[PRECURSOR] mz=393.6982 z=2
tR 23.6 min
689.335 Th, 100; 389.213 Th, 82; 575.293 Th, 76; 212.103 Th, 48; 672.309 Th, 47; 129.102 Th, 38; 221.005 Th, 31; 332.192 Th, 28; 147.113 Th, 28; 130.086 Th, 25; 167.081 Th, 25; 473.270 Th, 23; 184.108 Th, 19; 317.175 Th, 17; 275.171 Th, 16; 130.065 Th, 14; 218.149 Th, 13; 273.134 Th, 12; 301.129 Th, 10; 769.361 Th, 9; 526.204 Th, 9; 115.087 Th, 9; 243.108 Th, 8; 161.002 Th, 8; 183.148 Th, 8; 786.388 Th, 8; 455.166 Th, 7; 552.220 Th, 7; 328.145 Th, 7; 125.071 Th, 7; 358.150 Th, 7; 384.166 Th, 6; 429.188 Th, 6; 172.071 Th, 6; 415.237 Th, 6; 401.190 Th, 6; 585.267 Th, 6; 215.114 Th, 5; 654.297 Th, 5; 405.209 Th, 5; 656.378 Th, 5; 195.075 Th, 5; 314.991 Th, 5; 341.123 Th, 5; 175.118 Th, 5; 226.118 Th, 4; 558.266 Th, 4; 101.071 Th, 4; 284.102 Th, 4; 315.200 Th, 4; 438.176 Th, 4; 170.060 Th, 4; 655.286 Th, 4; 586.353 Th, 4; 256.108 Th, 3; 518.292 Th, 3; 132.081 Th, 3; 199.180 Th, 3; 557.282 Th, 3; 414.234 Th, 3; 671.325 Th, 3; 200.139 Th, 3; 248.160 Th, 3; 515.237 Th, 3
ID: PNWGGGAK
Confidence: 99%
Chemical formula: C35H51N11O10 | Precursor mass error: -0.2 ppm | Matched intensity: 67% | Protein match: Cysteine and glycine-rich protein 3 (Csrp3, P50462) | Protein's organism: Mus musculus | Measured neutral mass: 785.382 Da
Peak identities: y7 689.335, y5 389.213, y6 575.293, b2 212.103, y7-NH3 672.309, y1-H2O 129.102, y4 332.192, y1 147.113, y1-NH3 130.086, a2 184.108, y3 275.171, y2 218.149, int(NW-CO) 273.134, int(NW) 301.129, int(GGGA) 243.108, parent 786.388, b6-NH3 552.220, int(NWG) 358.150, int(GGG) 172.071, b2-NH3 195.075, y6-NH3 558.266, b4-NH3 438.176, y2-H2O 200.139

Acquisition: The sample material stems from Mus musculus. The study characterises a CRISPR-edited mouse carrying the titin A178D missense variant, which is linked to non-compaction and dilated cardiomyopathy, to find the disease mechanism. Unsupervised proteomics compared hearts from wild-type and homozygous A178D littermates, with the myofilament and cytoplasmic protein fractions analysed separately. The sample: material: heart. Digestion protease: trypsin. Acquired on Q Exactive.